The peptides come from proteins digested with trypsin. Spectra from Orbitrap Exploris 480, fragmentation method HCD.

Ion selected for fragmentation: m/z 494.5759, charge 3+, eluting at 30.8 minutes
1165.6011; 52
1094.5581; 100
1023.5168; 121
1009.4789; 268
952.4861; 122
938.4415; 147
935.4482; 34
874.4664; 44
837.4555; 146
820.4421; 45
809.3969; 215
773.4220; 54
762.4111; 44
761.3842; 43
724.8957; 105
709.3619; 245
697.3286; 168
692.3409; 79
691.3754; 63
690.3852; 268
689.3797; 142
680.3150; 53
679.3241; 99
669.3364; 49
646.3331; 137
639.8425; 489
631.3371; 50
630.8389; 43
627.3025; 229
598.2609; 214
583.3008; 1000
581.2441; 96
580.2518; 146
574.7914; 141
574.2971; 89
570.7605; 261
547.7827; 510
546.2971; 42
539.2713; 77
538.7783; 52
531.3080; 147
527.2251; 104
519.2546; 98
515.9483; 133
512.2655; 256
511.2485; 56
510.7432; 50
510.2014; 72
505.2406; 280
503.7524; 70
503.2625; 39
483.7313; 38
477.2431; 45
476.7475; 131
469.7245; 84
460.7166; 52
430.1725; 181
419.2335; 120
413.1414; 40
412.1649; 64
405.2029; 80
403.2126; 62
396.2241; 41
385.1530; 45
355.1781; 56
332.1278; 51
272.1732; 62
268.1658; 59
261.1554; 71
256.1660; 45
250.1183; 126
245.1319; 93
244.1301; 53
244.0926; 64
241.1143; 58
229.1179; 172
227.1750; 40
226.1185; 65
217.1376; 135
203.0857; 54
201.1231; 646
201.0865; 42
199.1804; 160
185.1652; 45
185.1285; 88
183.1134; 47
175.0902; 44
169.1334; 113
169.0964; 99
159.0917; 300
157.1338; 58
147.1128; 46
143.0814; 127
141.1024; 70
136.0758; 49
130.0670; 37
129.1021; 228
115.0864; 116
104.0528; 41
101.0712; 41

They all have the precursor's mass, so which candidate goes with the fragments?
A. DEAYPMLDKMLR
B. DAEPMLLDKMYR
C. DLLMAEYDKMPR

It's C: DLLMAEYDKMPR.

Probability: 0.99
Fragment assignments: 104.0528 -> M immonium, 136.0758 -> Y immonium, 201.1231 -> a2, 229.1179 -> b2, 272.1732 -> y2, 332.1278 -> internal MAE, 403.2126 -> y3, 405.2029 -> y6++, 460.7166 -> y7-H2O++, 469.7245 -> y7++, 505.2406 -> y8++, 531.3080 -> y4, 570.7605 -> y9++, 627.3025 -> y10++, 646.3331 -> y5, 809.3969 -> y6, 938.4415 -> y7, 1009.4789 -> y8
Further peaks fit a co-eluting peptide: QDWPAVIAAADKYRENK, 4+, precursor 494.51. Ions: 147.1128 -> y1, 244.0926 -> b2, 261.1554 -> y2, 430.1725 -> b3, 527.2251 -> b4, 546.2971 -> y4, 598.2609 -> b5, 697.3286 -> b6, 709.3619 -> y5, 837.4555 -> y6, 952.4861 -> b9, 1023.5168 -> y8, 1094.5581 -> y9, 1165.6011 -> y10